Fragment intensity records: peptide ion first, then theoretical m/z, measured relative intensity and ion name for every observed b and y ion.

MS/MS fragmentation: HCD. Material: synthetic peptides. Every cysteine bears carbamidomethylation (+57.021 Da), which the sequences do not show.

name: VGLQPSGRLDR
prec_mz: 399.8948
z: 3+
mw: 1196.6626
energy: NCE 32
peaks:
  - {Mz: 157.097, y: 96, ion: "b_2"}
  - {Mz: 175.119, y: 301, ion: "y_1"}
  - {Mz: 270.181, y: 20, ion: "b_3"}
  - {Mz: 280.169, y: 10, ion: "y_4++"}
  - {Mz: 290.146, y: 12, ion: "y_2"}
  - {Mz: 308.680, y: 12, ion: "y_5++"}
  - {Mz: 352.196, y: 39, ion: "y_6++"}
  - {Mz: 400.722, y: 621, ion: "y_7++"}
  - {Mz: 403.230, y: 30, ion: "y_3"}
  - {Mz: 464.752, y: 160, ion: "y_8++"}
  - {Mz: 521.294, y: 155, ion: "y_9++"}
  - {Mz: 549.804, y: 999, ion: "y_10++"}
  - {Mz: 800.437, y: 71, ion: "y_7"}

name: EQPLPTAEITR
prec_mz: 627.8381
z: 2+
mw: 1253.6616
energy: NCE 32
peaks:
  - {Mz: 175.119, y: 22, ion: "y_1"}
  - {Mz: 258.108, y: 189, ion: "b_2"}
  - {Mz: 276.167, y: 11, ion: "y_2"}
  - {Mz: 355.161, y: 28, ion: "b_3"}
  - {Mz: 389.251, y: 31, ion: "y_3"}
  - {Mz: 394.219, y: 293, ion: "y_7++"}
  - {Mz: 450.761, y: 17, ion: "y_8++"}
  - {Mz: 468.245, y: 12, ion: "b_4"}
  - {Mz: 499.287, y: 32, ion: "y_9++"}
  - {Mz: 518.293, y: 24, ion: "y_4"}
  - {Mz: 589.330, y: 59, ion: "y_5"}
  - {Mz: 690.378, y: 67, ion: "y_6"}
  - {Mz: 787.431, y: 999, ion: "y_7"}
  - {Mz: 900.515, y: 50, ion: "y_8"}
  - {Mz: 997.568, y: 799, ion: "y_9"}

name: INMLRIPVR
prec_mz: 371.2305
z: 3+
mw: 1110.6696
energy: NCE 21
peaks:
  - {Mz: 175.119, y: 20, ion: "y_1"}
  - {Mz: 186.124, y: 6, ion: "y_3++"}
  - {Mz: 228.134, y: 35, ion: "b_2"}
  - {Mz: 314.684, y: 7, ion: "b_5++"}
  - {Mz: 320.716, y: 13, ion: "y_5++"}
  - {Mz: 359.175, y: 1, ion: "b_3"}
  - {Mz: 371.240, y: 156, ion: "y_3"}
  - {Mz: 377.258, y: 48, ion: "y_6++"}
  - {Mz: 442.779, y: 321, ion: "y_7++"}
  - {Mz: 484.324, y: 7, ion: "y_4"}
  - {Mz: 499.800, y: 999, ion: "y_8++"}
  - {Mz: 628.360, y: 10, ion: "b_5"}